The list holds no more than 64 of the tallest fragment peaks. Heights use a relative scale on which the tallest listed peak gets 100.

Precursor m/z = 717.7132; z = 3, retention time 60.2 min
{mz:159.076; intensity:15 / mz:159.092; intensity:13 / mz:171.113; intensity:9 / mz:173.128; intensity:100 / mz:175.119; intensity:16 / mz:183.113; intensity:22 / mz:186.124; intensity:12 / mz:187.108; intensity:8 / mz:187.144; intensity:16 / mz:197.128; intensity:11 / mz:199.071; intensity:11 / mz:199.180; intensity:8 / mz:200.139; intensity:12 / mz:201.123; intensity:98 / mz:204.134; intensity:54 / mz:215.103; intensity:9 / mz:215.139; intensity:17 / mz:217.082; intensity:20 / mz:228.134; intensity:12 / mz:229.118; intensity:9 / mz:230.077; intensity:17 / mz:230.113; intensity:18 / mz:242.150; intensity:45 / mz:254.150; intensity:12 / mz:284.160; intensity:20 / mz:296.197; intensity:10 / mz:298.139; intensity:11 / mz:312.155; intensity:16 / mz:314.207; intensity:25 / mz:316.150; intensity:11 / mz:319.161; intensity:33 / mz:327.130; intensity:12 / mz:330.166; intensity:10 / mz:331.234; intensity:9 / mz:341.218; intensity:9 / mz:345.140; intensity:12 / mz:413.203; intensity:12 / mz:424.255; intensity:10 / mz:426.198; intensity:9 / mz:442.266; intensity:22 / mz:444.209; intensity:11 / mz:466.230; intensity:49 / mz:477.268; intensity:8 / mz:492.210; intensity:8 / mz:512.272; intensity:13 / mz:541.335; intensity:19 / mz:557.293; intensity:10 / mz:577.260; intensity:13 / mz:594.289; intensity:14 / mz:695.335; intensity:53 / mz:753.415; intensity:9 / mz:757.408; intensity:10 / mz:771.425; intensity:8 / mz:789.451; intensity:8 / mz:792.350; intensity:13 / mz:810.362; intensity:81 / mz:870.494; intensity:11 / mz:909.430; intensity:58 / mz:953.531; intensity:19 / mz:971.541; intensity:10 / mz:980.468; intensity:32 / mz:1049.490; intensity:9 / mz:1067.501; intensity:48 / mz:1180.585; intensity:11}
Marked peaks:
- a_2, 173.13
- b_2, 201.12
- y_7, 810.36
- y_8, 909.43
- y_2, 204.13
- y_6, 695.34
- y_4, 466.23
- y_10, 1067.50
- internal-LQ, 242.15
- y_3, 319.16
- y_9, 980.47
- b_3, 314.21
- b_2-H2O, 183.11
- b_4, 442.27
- internal-TD, 217.08
- b_5, 541.34
- b_9-H2O, 953.53
- internal-TQ, 230.11
- internal-LT, 215.14
- internal-LT-CO, 187.14
- internal-TDL-H2O, 312.16
- internal-SA, 159.08
- y_5, 594.29
- y_7-H2O, 792.35
- y_5-NH3, 577.26
- internal-QV, 228.13
- internal-QV-CO, 200.14
- internal-DTQ-H2O, 327.13
- internal-DTQ, 345.14
- y_2-H2O, 186.12
- internal-VTD, 316.15
- b_8, 870.49
- internal-LT-H2O, 197.13
- internal-QVTD, 444.21
- internal-TD-H2O, 199.07
- y_11, 1180.59
- internal-VTD-H2O, 298.14
- internal-TDL, 330.17
- b_9, 971.54
- b_7, 757.41
- b_3-H2O, 296.20
- b_4-H2O, 424.26
- y_10-H2O, 1049.49
- internal-DL, 229.12
- internal-AV, 171.11
- internal-LQV, 341.22
- internal-VD, 215.10
- y_2-NH3, 187.11
- internal-DTQF, 492.21
Call: SLLQVTDLTLSAVDTQFDGK (secure, 99%)
Modifications: none
Precursor mass error: +3.3 ppm
Explained intensity: 87%
Bond coverage: 16 of 19
Taxon: Aliivibrio salmonicida
Measured neutral mass: 2150.118 Da

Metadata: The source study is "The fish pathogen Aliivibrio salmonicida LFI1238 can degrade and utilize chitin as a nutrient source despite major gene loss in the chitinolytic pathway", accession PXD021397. The sample was obtained from Aliivibrio salmonicida LFI1238. Proteins were cut into peptides with trypsin. Run on Q Exactive, fragmented with HCD.